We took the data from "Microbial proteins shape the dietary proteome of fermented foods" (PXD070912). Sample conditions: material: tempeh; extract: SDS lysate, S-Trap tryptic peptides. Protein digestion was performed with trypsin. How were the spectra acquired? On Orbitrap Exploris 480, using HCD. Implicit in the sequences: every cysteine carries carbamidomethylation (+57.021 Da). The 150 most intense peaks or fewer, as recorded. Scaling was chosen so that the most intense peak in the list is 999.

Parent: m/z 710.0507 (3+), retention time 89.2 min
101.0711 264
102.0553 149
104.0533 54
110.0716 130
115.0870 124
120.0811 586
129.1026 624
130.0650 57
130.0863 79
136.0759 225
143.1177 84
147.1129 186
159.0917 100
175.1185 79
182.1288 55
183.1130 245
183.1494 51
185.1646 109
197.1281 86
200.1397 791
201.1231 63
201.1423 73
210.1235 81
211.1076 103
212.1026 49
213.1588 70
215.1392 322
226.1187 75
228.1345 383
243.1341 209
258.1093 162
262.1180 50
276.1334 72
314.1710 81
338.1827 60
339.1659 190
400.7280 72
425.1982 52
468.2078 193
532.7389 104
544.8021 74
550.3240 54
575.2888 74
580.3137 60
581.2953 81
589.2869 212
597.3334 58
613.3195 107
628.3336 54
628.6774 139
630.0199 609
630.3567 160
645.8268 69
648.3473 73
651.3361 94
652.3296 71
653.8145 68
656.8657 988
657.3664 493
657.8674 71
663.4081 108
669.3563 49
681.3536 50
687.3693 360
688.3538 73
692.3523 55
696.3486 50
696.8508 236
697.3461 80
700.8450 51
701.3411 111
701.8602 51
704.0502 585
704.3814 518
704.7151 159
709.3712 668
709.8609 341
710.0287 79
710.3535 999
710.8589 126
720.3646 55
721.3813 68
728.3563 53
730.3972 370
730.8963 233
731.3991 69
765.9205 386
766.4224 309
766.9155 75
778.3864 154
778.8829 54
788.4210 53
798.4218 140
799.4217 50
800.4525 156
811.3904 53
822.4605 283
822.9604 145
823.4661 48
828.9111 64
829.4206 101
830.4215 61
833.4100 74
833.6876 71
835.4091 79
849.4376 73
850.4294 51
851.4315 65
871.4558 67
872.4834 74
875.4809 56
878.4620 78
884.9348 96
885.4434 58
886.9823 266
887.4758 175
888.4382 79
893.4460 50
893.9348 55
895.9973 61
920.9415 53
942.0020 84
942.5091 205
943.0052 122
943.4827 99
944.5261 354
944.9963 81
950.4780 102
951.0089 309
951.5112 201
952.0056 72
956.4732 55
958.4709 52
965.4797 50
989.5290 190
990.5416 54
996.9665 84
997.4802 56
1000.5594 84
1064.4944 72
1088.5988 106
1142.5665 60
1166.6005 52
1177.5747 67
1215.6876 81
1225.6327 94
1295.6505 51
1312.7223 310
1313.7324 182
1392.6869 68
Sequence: QVQELAFPGSAQDVERLLK
Estimated confidence: almost certain
Elemental formula: C94H154N26O30; Bonds covered: 7 of 18; Neutral mass: 2127.130 Da; Order not shown by the fragments: Q1-V2, P8-L18
Fragment ions: 101.0711 is a1 | 102.0553 is immonium E | 120.0811 is immonium F | 129.1026 is y1-18 | 130.0863 is y1-17 | 147.1129 is y1 | 200.1397 is a2 | 201.1423 is a2 13C | 210.1235 is b2-18 | 211.1076 is b2-17 | 215.1392 is internal-EL-28 | 228.1345 is b2 | 243.1341 is internal-EL | 258.1093 is internal-QE | 314.1710 is internal-ELA | 338.1827 is b3-18 | 339.1659 is b3-17 | 468.2078 is b4-17 | 580.3137 is b5-18 | 581.2953 is b5-17 | 648.3473 is y12-17^2 | 652.3296 is b6-17 | 656.8657 is y12^2 | 657.3664 is y12^2 13C | 657.8674 is y12^2 13C2 | 669.3563 is b6 | 704.0502 is p-18^3 | 704.3814 is p-18^3 13C | 704.7151 is p-18^3 13C2 | 730.3972 is y13^2 | 730.8963 is y13^2 13C | 731.3991 is y13^2 13C2 | 765.9205 is y14^2 | 766.4224 is y14^2 13C | 798.4218 is b7-18 | 799.4217 is b7-18 13C | 822.4605 is y15^2 | 822.9604 is y15^2 13C | 823.4661 is y15^2 13C2 | 878.4620 is y16-17^2 | 886.9823 is y16^2 | 942.0020 is y17-18^2 | 951.0089 is y17^2 | 951.5112 is y17^2 13C | 952.0056 is y17^2 13C2 | 1312.7223 is y12 | 1313.7324 is y12 13C